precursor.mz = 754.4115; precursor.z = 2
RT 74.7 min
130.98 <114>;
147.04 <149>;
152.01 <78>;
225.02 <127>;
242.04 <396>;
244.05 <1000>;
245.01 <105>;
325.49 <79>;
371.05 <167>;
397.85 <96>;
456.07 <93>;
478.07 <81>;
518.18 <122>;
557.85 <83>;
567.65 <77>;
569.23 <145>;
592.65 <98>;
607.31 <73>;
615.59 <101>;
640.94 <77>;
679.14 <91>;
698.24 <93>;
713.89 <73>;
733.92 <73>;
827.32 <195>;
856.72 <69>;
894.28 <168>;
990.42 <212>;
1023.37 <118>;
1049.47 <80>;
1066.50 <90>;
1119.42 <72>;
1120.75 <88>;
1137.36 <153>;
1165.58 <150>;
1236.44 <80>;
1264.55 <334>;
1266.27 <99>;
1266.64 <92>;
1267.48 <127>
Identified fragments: 147.04 y1 | 244.05 y2 | 827.32 y7 | 990.42 y8 | 569.23 y9(2+) | 1266.64 y10 | 698.24 y11(2+) | 242.04 b2 | 371.05 b3 | 518.18 b4 | 1066.50 b8 | 1165.58 b9 | 1264.55 b10 | 1119.42 y9-18 | 225.02 b2-17 | 1049.47 b8-17 | 1236.44 a10
Best candidate: LQEFYKEQVVPK
Confidence: 99%
Calculated mass: 1506.8082 Da | Explained intensity: 61% | Bond coverage: 9 of 11 | Protein match: Large ribosomal subunit protein uL5 (rplE, Q0K631) | Residues: 5-16 | Species: Cupriavidus necator

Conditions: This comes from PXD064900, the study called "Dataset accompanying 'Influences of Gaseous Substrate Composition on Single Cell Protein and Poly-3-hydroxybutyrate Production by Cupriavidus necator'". The sample is from Cupriavidus necator H16. Proteolytic enzyme: trypsin. Measurements were performed with Orbitrap Fusion Lumos as the instrument. Low-resolution MS/MS; allow 0.5 m/z on fragment masses.